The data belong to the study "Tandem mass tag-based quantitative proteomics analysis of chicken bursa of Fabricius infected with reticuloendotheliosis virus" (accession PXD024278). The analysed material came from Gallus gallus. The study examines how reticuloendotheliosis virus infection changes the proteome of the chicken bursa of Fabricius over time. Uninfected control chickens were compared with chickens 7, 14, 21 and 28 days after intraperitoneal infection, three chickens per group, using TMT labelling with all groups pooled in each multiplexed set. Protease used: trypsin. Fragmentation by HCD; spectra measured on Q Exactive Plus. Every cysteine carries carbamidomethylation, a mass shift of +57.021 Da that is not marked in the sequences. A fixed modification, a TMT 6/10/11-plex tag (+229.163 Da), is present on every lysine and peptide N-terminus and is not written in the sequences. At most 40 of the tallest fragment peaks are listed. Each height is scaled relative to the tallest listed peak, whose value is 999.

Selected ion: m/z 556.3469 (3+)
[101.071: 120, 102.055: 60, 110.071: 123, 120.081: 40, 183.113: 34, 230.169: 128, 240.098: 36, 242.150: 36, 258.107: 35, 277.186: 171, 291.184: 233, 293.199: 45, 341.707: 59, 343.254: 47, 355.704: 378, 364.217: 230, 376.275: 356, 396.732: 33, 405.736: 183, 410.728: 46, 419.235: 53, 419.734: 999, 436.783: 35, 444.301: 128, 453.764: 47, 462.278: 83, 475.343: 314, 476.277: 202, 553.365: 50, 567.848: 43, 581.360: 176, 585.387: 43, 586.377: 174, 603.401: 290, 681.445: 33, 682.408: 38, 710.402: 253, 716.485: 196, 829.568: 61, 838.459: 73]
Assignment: LTHEQLLQVK
Match confidence: 99%
PTMs: only the fixed ones
Elemental formula: C70[13C]8H133N17[15N]2O20
Monoisotopic mass: 1666.0183 Da
Precursor error: +0.3 ppm
Cleavages seen: 9 of 9
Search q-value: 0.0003
Measured neutral mass: 1666.019 Da
Order taken from the database: none
Identified fragments: immonium Q (101.07); immonium E (102.06); immonium H (110.07); cleaved tag (230.17); internal-EQ-H2O (240.10); internal-QL (242.15); internal-EQ (258.11); b3++ (291.18); b1 (343.25); b4++ (355.70); y1 (376.28); b5-H2O++ (410.73); b5++ (419.73); b2 (444.30); y2 (475.34); b6++ (476.28); a3 (553.37); b3 (581.36); y3-H2O (585.39); y3-NH3 (586.38); y3 (603.40); a4 (682.41); b4 (710.40); y4 (716.49); y5 (829.57); b5 (838.46)